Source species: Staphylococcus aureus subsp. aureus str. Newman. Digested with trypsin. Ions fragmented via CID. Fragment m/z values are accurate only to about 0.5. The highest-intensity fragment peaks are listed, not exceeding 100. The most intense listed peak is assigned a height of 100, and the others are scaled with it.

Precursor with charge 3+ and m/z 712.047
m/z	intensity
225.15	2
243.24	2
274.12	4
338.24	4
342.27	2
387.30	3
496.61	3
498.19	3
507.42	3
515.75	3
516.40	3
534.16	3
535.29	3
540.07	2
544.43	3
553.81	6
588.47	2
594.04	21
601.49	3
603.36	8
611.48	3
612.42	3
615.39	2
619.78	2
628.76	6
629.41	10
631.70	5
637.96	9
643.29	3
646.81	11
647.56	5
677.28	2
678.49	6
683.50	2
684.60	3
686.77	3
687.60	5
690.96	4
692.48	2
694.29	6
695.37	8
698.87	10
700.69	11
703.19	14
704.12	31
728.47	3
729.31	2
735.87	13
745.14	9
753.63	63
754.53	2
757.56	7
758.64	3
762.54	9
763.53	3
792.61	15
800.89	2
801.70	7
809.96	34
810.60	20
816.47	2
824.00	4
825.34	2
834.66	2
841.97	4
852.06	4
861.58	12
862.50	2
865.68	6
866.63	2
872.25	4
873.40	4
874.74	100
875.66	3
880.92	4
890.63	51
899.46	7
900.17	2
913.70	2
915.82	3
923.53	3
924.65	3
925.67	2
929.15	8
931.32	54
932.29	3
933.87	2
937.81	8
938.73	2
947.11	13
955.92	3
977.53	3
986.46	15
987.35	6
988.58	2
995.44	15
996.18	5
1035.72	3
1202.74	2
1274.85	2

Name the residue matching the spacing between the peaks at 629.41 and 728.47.
The spacing comes out at 99.06. That corresponds to valine (V), residue mass 99.07.

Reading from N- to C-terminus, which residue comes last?
Lysine, written K.

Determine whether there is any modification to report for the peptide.
Yes, the peptide is modified: a heavy SILAC label on R14 and a heavy SILAC label on K19.

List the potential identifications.
SGEIELVNSVNPFR[Label:13C(6)15N(4)]IEGQK[Label:13C(6)15N(2)] 99%

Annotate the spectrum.
b3	274.12
b4	387.30
y9(2+)	553.81
y10(2+)	603.36
b6	629.41
y11-18(2+)	637.96
y11(2+)	646.81
y12(2+)	704.12
b7	728.47
y13(2+)	753.63
y14(2+)	809.96
y15(2+)	874.74
y16(2+)	931.32
y17-18(2+)	986.46
y17(2+)	995.44

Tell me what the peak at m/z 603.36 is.
The signal at m/z 603.36 is annotated y10(2+): the last 10 residues (VNPFRIEGQK), charge 2+.